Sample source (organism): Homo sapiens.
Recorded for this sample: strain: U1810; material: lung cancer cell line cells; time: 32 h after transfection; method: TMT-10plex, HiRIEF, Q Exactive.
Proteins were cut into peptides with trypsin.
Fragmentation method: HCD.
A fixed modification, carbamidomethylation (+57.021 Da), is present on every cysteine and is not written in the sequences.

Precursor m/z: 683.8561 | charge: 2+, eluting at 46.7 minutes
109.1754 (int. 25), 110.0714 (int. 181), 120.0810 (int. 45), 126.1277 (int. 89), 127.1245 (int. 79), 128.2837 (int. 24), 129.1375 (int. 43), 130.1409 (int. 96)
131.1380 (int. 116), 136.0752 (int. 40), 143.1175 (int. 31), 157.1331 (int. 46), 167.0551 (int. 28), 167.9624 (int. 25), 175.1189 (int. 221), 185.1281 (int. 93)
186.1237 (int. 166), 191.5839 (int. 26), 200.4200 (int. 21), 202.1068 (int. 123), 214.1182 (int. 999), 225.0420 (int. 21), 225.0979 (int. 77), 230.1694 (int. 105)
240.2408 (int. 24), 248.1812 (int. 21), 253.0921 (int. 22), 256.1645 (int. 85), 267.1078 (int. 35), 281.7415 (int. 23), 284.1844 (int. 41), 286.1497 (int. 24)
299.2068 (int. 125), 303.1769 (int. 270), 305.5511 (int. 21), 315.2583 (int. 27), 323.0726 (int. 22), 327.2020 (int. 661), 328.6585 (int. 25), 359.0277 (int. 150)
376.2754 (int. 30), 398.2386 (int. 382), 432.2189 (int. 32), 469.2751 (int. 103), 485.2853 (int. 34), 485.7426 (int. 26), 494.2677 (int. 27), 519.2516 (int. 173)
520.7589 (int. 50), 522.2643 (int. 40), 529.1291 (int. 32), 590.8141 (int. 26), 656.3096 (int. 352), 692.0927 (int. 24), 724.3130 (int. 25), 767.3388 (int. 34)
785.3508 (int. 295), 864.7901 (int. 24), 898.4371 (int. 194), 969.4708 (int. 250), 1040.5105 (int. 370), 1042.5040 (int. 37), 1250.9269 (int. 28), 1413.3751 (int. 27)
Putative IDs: {"(+43.01)-GLLAALEHSEQR": 0.99}
Modified residues: carbamylation on the N-terminus
Molecular formula: C57H95N19O20
Backbone bonds with an ion: 10 of 11
Protein: Regulator of telomere elongation helicase 1 (RTEL1, Q9NZ71)
Protein positions: 833-844
Observed mass: 1365.698 Da
Order taken from the database: G1-L2
Ion assignments: 175.1189: y1, 303.1769: y2, 432.2189: y3, 519.2516: y4, 656.3096: y5, 785.3508: y6, 898.4371: y7, 969.4708: y8, 1040.5105: y9, 520.7589: y9++, 214.1182: b2, 327.2020: b3, 398.2386: b4, 469.2751: b5, 286.1497: y2-NH3, 767.3388: y6-H2O, 186.1237: a2, 299.2068: a3, 157.1331: internal LA-CO, 185.1281: internal LA, 225.0979: internal HS, 256.1645: internal LAA, 267.1078: internal EH, 110.0714: H immonium